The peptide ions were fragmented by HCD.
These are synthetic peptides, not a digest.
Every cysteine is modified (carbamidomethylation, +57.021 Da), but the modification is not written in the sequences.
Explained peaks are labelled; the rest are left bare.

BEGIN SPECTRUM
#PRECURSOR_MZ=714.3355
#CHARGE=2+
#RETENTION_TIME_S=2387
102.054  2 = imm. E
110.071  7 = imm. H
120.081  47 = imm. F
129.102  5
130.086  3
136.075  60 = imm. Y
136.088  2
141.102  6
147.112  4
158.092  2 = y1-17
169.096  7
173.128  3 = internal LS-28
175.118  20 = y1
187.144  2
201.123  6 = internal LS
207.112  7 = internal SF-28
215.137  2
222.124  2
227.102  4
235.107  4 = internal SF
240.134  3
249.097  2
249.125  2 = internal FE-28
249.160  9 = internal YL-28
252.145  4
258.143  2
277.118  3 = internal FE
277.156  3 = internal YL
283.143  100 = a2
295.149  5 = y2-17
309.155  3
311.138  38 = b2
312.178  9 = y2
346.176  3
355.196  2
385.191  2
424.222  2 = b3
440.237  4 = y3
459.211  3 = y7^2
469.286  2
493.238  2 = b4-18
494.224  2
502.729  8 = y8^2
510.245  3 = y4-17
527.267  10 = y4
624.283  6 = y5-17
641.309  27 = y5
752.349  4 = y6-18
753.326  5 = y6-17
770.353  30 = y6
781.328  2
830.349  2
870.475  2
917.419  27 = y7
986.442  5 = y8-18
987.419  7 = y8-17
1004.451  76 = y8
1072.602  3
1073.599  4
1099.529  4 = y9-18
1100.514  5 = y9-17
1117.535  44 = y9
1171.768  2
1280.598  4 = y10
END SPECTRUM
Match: FYLSFENSQHR
Reliability: very strong
Alternatives: -
Modifications: none
Mass error: -4.6 ppm
Precursor neutral mass: 1426.656 Da